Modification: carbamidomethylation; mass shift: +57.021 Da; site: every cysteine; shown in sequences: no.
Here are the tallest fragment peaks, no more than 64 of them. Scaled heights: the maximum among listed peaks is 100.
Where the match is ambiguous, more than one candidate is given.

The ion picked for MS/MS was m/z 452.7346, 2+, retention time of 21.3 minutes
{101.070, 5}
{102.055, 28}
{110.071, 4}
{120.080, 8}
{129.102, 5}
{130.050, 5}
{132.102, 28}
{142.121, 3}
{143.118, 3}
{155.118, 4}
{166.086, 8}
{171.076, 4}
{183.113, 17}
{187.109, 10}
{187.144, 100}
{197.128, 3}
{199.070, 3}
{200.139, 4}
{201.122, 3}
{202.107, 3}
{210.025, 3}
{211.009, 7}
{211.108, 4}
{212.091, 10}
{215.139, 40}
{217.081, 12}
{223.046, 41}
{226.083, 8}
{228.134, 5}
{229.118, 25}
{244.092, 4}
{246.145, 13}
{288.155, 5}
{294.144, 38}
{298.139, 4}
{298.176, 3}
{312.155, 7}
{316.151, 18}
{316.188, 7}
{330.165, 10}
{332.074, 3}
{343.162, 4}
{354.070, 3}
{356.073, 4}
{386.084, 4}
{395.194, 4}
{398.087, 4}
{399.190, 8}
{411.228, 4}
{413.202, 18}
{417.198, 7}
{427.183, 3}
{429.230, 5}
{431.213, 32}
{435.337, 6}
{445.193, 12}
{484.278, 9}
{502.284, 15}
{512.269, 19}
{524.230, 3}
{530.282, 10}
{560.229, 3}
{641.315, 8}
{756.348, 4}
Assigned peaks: 132.102 [y1+] | 246.145 [y2+] | 215.139 [b2+] | 316.188 [b3+] | 431.213 [b4+] | 530.282 [b5+] | 228.134 [y2-H2O+] | 229.118 [y2-NH3+] | 197.128 [b2-H2O+] | 298.176 [b3-H2O+] | 413.202 [b4-H2O+] | 512.269 [b5-H2O+] | 641.315 [b6-H2O+] | 756.348 [b7-NH3+] | 187.144 [a2+] | 502.284 [a5+] | 199.070 [int. TD-H2O] | 217.081 [int. TD] | 226.083 [int. EN-H2O] | 244.092 [int. EN] | 298.139 [int. TDV-H2O] | 312.155 [int. LTD-H2O] | 316.151 [int. TDV] | 330.165 [int. LTD] | 343.162 [int. VEN] | 445.193 [int. TDVE] | 102.055 [Imm-E]
Proposed sequence: TLTDVENL [99%]
Modified residues: none
Elemental formula: C38H65N9O16
Precursor mass error: -0.3 ppm
Explained intensity: 62%
Taxon: Bos taurus
Residues whose order the peaks leave open: T1-L2

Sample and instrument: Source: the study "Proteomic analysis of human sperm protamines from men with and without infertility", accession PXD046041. Derived from Homo sapiens. Sample details: material: sperm; extract: acid-extracted protamines, gel bands of protamine 1 and 2. Proteolysis was carried out with chymotrypsin. Recorded on Orbitrap Fusion Lumos.